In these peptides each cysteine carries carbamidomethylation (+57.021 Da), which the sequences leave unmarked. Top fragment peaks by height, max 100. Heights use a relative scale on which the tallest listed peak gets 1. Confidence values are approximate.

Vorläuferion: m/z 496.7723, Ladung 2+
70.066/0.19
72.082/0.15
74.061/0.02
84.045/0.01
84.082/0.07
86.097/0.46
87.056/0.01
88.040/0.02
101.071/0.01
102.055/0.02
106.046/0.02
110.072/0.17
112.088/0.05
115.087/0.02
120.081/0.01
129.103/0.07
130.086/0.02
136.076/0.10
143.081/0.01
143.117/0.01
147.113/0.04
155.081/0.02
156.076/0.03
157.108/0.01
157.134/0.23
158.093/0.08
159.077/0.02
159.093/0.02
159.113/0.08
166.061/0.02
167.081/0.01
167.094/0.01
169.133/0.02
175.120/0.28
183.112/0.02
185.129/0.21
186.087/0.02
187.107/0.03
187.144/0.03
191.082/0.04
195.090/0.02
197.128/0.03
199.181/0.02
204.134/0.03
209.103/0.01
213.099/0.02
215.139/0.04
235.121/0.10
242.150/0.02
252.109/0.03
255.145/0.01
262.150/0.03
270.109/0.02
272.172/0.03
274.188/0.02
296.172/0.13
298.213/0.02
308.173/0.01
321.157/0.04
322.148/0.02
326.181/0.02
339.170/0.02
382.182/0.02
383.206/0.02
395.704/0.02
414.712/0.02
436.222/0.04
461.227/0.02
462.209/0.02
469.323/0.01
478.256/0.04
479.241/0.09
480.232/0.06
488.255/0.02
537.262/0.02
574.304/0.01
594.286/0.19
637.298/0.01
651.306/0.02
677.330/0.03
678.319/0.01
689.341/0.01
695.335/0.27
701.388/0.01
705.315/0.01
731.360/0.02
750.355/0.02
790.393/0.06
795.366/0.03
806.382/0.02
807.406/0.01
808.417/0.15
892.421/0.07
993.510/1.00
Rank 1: ALLTGTSSSR (confidence 99%)
Calculated mass: 991.5298 Da
Precursor mass error: +0.2 ppm
Explained intensity: 36%
Protein match: Uncharacterized protein (SRIMR7_42295, A0ABY3ZF48)
Position in protein: 16-25
Species: Streptomyces rimosus
Precursor neutral mass: 991.530 Da
Order not fixed by the main ion series: A1-L2, T6-S8
Peak assignments: {"175.120": "y1", "262.150": "y2", "537.262": "y5", "594.286": "y6", "695.335": "y7", "808.417": "y8", "185.129": "b2", "298.213": "b3", "157.108": "y1-H2O", "158.093": "y1-NH3", "677.330": "y7-H2O", "395.704": "y8-H2O²⁺", "157.134": "a2", "74.061": "imm(T)", "86.097": "imm(L/I)", "112.088": "imm(R-NH3)"}

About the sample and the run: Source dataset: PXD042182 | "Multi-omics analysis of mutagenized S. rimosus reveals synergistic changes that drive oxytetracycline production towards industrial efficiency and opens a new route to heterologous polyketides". Source organism: Streptomyces rimosus subsp. rimosus. The sample: material: cells. The proteins were cleaved with trypsin. Instrument = Q Exactive HF. Fragment peaks have been charge-reduced to 1+ wherever their charge could be determined.